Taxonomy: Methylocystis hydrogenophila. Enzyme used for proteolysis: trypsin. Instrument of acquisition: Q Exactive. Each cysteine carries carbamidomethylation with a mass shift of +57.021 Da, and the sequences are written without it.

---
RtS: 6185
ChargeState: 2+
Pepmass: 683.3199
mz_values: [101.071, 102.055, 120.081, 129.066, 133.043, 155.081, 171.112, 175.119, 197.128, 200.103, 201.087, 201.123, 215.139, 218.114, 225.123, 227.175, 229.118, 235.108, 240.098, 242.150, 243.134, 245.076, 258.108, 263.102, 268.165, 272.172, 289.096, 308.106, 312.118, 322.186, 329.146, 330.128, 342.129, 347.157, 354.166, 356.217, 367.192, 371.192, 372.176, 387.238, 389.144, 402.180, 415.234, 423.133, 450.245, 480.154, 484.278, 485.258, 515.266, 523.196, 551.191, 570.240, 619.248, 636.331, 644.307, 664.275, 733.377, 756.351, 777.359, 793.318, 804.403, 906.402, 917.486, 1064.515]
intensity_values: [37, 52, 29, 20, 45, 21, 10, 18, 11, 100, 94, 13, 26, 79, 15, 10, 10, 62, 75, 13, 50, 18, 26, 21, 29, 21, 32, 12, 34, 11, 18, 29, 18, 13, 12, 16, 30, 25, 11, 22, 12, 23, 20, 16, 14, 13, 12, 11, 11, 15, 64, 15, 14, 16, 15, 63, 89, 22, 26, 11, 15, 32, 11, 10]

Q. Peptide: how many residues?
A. Residues: 12.

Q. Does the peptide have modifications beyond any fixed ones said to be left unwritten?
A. The answer is no.

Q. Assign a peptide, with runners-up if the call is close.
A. DFCGALIELEQA
Assignment confidence: firm, 99%

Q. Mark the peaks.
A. 101.07 (imm(Q)), 102.06 (imm(E)), 120.08 (imm(F)), 133.04 (imm(C(cam))), 200.10 (y_2-H2O), 201.09 (y_2-NH3), 218.11 (y_2), 235.11 (a_2), 242.15 (internal-GAL), 263.10 (b_2), 289.10 (internal-CGA), 329.15 (y_3-H2O), 330.13 (y_3-NH3), 347.16 (y_3), 354.17 (internal-ELE-H2O), 356.22 (internal-LIE), 371.19 (internal-LEQ), 372.18 (internal-ELE), 402.18 (internal-CGAL), 423.13 (b_3), 480.15 (b_4), 485.26 (internal-IELE), 523.20 (a_5), 551.19 (b_5), 664.28 (b_6), 777.36 (b_7), 906.40 (b_8)

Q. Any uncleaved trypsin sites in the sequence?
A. Missed sites: 0.

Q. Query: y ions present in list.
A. y2 and y3.

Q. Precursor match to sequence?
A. Referenced to the computed m/z of 683.3214, the error is -2.2 ppm.